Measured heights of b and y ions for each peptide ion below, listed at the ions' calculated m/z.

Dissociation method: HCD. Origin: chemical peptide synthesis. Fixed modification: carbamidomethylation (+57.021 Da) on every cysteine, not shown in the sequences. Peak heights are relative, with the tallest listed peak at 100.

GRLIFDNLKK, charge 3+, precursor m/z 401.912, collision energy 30
147.1128 11 y1
214.1299 21 b2
251.6710 8 y4++
275.2078 20 y2
294.1868 2 b5++
309.1845 4 y5++
327.2139 46 b3
382.7187 5 y6++
388.2918 12 y3
408.7218 3 b7++
440.2980 100 b4
502.3347 16 y4
587.3664 13 b5
617.3617 27 y5
702.3933 23 b6
764.4301 13 y6
816.4363 9 b7
929.5203 2 b8

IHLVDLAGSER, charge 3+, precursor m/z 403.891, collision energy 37
175.1190 38 y1
196.1004 2 y3++
251.1503 84 b2
304.1616 9 y2
364.2343 46 b3
391.1936 14 y3
448.2150 100 y4
463.3027 6 b4
480.2614 8 y9++
519.2521 35 y5
578.3297 37 b5
632.3362 2 y6
691.4138 5 b6

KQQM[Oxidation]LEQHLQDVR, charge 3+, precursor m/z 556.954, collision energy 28
175.1190 5 y1
257.1608 3 b2
274.1874 100 y2
384.2116 8 y6++
385.2194 1 b3
389.2143 2 y3
448.2408 4 y7++
512.7621 2 y8++
517.2729 14 y4
520.2531 15 b8++
532.2548 1 b4
569.3042 2 y9++
576.7952 8 b9++
630.3569 16 y5
640.8244 4 b10++
642.8219 3 y10++
645.3389 2 b5
698.3379 95 b11++
706.8512 7 y11++
747.8721 1 b12++
767.4158 7 y6
770.8805 10 y12++
774.3815 7 b6
895.4744 2 y7
902.4400 5 b7
1024.5171 2 y8
1039.4989 1 b8